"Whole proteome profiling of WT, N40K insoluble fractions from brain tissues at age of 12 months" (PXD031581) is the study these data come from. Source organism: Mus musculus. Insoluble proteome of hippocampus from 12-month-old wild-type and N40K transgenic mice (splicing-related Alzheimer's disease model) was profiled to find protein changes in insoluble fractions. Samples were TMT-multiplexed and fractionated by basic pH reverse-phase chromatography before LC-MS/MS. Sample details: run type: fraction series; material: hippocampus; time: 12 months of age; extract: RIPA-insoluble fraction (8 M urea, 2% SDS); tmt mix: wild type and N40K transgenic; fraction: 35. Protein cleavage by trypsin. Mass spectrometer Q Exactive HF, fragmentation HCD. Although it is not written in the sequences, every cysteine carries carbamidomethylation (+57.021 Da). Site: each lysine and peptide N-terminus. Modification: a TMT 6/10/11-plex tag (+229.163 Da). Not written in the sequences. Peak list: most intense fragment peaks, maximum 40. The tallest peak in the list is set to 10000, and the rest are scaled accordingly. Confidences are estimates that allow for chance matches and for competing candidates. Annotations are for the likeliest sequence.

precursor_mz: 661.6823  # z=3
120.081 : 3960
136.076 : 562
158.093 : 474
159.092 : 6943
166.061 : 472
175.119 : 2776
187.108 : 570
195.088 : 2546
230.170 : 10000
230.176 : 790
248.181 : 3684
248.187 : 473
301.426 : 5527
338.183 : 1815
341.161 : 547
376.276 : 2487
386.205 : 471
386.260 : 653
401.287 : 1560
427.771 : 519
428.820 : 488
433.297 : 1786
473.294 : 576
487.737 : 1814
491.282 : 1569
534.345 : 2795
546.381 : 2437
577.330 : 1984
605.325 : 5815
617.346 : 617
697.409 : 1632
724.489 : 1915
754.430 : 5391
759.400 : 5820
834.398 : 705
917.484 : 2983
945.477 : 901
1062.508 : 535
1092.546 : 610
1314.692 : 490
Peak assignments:
* 120.081 = immonium F
* 136.076 = immonium Y
* 159.092 = immonium W
* 195.088 = internal HG
* 230.170 = cleaved tag
* 341.161 = internal PGW
* 376.276 = y1
* 491.282 = b2
* 534.345 = y3
* 577.330 = a3
* 605.325 = b3
* 697.409 = y4
* 754.430 = y5
* 759.400 = b5
* 917.484 = a6
* 945.477 = b6
* 1092.546 = b7
Proposed sequence: FNNPGWFHGYGTK
Confidence: 0.98
Chemical formula: C89[13C]8H133N21[15N]2O22
Mass error: +2.3 ppm
Protein match: Piercer of microtubule wall 1 protein (Pierce1, Q5BN45)
Residues: 69-81
Protein's organism: Mus musculus
Stretches of unproven order: F1-N2, P4-G5, G11-T12